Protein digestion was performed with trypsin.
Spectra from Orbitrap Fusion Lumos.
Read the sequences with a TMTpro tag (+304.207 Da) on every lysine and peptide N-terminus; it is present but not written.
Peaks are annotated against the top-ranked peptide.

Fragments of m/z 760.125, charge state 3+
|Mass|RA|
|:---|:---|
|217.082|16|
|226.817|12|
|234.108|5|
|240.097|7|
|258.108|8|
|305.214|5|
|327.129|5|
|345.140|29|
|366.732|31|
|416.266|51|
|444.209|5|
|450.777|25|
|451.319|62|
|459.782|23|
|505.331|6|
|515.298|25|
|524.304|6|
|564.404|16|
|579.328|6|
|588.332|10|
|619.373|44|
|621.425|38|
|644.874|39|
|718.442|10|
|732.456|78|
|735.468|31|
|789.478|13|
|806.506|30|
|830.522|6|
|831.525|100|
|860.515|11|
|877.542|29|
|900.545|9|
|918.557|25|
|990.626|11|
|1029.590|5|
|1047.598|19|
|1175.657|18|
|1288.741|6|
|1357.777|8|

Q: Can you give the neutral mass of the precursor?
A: Applying (m/z − 1.00728) × 3 yields 2277.353 Da.

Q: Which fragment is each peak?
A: 451.319 [y1+]; 564.404 [y2+]; 621.425 [y3+]; 735.468 [y4+]; 806.506 [y5+]; 877.542 [y6+]; 990.626 [y7+]; 505.331 [b2+]; 619.373 [b3+]; 732.456 [b4+]; 831.525 [b5+]; 918.557 [b6+]; 1047.598 [b7+]; 1175.657 [b8+]; 1288.741 [b9+]; 718.442 [y4-NH3+]; 789.478 [y5-NH3+]; 860.515 [y6-NH3+]; 900.545 [b6-H2O+]; 1029.590 [b7-H2O+]; 217.082 [internal-SE]; 240.097 [internal-EQ-H2O]; 258.108 [internal-EQ]; 327.129 [internal-SEQ-H2O]; 345.140 [internal-SEQ]; 444.209 [internal-VSEQ]; 305.214 [intact tag]

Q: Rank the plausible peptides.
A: SLNLVSEQLLAANGLK
Conf.: 99%

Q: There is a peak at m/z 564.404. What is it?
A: Assignment for m/z 564.404: y2+, i.e. the last 2 residues (LK), charge 1+.